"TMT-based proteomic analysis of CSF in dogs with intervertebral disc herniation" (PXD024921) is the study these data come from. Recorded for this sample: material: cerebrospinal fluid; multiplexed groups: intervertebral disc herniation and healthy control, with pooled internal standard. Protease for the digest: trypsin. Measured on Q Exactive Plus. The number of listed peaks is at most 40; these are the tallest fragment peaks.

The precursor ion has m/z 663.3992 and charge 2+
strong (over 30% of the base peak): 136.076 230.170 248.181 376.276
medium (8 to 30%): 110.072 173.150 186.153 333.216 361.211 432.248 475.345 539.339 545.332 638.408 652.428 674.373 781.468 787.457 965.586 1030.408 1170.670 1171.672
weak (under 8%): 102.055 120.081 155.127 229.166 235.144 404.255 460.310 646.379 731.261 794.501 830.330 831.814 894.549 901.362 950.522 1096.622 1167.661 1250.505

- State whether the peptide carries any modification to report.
  Affirmative: a TMT 6/10/11-plex tag on the N-terminus and a TMT 6/10/11-plex tag on K7.

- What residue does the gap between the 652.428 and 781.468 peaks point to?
  The spacing comes out at 129.040. That corresponds to glutamate (E), residue mass 129.043.

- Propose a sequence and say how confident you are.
  1. (tmt)-MALEIYK(tmt) [very strong]

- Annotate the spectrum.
  230.170 = whole tag, 136.076 = immonium Y, 376.276 = y1, 674.373 = b4, 361.211 = b1, 432.248 = b2, 539.339 = y2, 333.216 = a1, 545.332 = b3, 787.457 = b5, 652.428 = y3, 781.468 = y4, 965.586 = y6, 894.549 = y5, 102.055 = immonium E, 404.255 = a2, 950.522 = b6, 646.379 = a4

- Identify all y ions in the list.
  y1, y2, y3, y4, y5 and y6.